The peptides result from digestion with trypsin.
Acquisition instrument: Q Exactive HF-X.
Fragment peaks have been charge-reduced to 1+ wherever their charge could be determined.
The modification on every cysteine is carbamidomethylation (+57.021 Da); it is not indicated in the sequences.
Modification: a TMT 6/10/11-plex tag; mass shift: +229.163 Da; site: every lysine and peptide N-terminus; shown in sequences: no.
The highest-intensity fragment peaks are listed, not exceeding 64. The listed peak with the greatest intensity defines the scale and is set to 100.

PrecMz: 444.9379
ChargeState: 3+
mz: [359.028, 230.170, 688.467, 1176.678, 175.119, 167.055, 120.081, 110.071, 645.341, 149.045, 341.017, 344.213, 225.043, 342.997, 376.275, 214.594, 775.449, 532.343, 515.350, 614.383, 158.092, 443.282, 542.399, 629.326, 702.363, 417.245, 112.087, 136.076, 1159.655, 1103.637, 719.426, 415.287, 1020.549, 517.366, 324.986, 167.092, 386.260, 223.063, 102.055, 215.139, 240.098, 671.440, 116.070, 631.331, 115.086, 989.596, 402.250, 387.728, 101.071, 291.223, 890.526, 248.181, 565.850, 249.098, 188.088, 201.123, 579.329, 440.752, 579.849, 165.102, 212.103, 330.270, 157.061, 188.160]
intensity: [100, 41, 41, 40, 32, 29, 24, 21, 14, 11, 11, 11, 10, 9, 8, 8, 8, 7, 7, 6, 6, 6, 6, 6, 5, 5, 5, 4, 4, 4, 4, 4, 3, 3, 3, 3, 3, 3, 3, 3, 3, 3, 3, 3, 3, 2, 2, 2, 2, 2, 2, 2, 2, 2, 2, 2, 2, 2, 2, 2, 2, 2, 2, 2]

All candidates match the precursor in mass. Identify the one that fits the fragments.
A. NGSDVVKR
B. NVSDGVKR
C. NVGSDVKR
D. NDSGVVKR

Option B: NVSDGVKR. Count the b and y ions that match: 5 for A, 10 for B, 7 for C and 5 for D.

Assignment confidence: secure, 99%
Labelled peaks:
y1 175.119
y4 688.467
y5++ 402.250
y6 890.526
y7 989.596
b1 344.213
b2 443.282
b4 645.341
b5 702.363
b7++ 579.849
y1-NH3 158.092
y2-NH3 515.350
y4-NH3 671.440
a2 415.287
R-NH3 immonium 112.087
intact tag 230.170